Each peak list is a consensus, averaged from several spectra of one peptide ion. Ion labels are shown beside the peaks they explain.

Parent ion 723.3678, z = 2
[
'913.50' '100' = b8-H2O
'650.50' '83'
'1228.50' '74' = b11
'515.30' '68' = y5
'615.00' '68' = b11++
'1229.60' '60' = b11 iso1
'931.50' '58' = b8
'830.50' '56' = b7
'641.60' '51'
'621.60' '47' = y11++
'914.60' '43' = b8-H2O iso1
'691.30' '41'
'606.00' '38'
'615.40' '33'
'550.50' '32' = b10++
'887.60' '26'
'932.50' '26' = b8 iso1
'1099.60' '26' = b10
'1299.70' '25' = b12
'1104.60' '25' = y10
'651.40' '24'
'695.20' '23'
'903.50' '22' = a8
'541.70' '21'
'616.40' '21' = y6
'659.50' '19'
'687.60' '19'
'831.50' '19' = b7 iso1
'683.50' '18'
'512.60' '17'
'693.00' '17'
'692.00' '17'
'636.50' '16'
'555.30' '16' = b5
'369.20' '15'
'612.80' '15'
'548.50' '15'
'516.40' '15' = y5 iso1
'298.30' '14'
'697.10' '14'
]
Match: FGHGRFQTPAEAK (0.99)
Matched intensity: 60%

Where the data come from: The material is from Schizosaccharomyces pombe. Fragmentation was carried out by CID. Fragment masses are of low resolution, good to about 0.5 m/z.